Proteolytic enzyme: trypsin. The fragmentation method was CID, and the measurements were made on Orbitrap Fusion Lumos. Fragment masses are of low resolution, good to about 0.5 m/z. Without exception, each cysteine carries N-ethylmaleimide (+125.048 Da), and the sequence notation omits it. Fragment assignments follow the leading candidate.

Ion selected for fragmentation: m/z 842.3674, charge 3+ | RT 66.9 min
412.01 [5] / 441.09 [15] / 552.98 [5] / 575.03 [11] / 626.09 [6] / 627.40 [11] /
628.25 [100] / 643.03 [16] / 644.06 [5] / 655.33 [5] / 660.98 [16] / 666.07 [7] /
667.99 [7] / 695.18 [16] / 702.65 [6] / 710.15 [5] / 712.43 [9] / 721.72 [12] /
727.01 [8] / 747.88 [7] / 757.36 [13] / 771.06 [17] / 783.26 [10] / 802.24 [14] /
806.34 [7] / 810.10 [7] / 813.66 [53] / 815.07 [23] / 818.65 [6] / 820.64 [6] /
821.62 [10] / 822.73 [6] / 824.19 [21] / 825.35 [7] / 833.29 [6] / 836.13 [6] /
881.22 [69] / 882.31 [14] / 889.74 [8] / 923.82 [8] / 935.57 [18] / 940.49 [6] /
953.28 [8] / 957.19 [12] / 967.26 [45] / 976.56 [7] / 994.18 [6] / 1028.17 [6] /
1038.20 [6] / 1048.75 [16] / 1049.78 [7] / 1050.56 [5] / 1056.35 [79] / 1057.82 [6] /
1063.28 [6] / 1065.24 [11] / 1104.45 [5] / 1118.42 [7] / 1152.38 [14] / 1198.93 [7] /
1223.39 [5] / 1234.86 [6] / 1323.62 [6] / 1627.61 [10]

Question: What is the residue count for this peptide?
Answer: The peptide has 21 residues.

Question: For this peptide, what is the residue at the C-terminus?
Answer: Lysine, symbol K.

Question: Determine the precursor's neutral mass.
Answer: That works out to 2524.080 Da: (m/z − 1.00728) × 3.

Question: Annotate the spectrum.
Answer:
y7: 881.22
b14-H2O++: 813.66
y16++: 967.26
y17++ or y9-NH3: 1048.75
y12++: 695.18
y7++: 441.09
y7 13C: 882.31
b13-H2O++: 757.36
b12-H2O++: 721.72
b14-NH3: 1627.61
y15++: 923.82
y14++: 810.10
y8-H2O: 976.56
y20++: 1198.93
b8: 1038.20

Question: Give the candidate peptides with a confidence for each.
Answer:
* QGDQYSCMVGHEALPM[Oxidation]NFTQK: high

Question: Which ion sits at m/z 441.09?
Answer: m/z 441.09 corresponds to y7++, i.e. the last 7 residues (PMNFTQK), charge 2+.

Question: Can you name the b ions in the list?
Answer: b8.

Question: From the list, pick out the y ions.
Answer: y7, y12, y14, y15, y16 and y20.

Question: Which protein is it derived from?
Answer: Ig alpha chain C region (P01878), residues 298 to 318 (other genes whose proteins hold it: 5).